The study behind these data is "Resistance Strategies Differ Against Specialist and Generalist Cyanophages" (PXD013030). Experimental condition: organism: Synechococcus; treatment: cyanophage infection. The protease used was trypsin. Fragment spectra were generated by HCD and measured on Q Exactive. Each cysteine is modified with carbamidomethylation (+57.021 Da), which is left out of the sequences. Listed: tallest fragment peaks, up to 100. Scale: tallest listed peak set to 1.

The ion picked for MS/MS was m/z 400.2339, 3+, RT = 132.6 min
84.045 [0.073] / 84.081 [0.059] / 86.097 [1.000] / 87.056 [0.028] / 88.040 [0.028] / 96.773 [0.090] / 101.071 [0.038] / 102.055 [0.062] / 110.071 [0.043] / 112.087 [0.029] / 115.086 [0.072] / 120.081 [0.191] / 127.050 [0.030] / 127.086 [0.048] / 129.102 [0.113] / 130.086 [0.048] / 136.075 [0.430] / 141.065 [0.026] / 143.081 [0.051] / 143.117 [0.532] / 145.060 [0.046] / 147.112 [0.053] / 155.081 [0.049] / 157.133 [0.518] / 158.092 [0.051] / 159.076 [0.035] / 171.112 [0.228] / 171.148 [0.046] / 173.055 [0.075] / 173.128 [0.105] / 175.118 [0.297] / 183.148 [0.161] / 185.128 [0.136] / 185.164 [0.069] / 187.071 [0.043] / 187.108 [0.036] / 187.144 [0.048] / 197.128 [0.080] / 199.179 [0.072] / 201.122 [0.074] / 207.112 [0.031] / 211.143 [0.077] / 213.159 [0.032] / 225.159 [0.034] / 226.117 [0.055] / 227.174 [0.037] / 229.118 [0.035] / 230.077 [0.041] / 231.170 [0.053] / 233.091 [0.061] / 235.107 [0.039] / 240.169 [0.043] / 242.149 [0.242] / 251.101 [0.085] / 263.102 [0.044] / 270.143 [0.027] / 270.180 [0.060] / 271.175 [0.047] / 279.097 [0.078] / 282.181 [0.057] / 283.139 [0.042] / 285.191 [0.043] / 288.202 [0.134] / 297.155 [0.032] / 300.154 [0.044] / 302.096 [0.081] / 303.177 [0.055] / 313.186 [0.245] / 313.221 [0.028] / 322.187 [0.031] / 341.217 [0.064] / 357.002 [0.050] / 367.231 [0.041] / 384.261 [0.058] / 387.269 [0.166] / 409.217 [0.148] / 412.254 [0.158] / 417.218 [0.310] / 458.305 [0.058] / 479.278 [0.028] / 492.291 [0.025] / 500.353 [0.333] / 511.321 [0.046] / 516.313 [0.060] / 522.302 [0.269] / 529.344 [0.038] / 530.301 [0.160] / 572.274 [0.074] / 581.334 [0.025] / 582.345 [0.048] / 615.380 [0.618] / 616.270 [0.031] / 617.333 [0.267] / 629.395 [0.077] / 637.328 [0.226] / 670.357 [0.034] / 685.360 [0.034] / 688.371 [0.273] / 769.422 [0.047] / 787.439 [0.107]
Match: AVAAVVASLNQR (prob. 99%)
Chemical formula: C51H91N17O16
Backbone bonds with an ion: 10 of 11
Neutral mass: 1197.680 Da
Residues the ladder does not order: A1-V2
Fragment matches:
Imm-Q-NH3 84.045
Imm-L/I 86.097
Imm-N 87.056
Imm-Q 101.071
Imm-R-NH3 112.087
a2 143.117
y1-NH3 158.092
b2 171.112
y1 175.118
b3 242.149
int AVV 270.180
a4 285.191
y2 303.177
b4 313.186
int VAAV 341.217
a5 384.261
b5 412.254
y3 417.218
y9++ 479.278
b6 511.321
y4 530.301
y5 617.333
y6-H2O 670.357
y6 688.371
y7-H2O 769.422
y7 787.439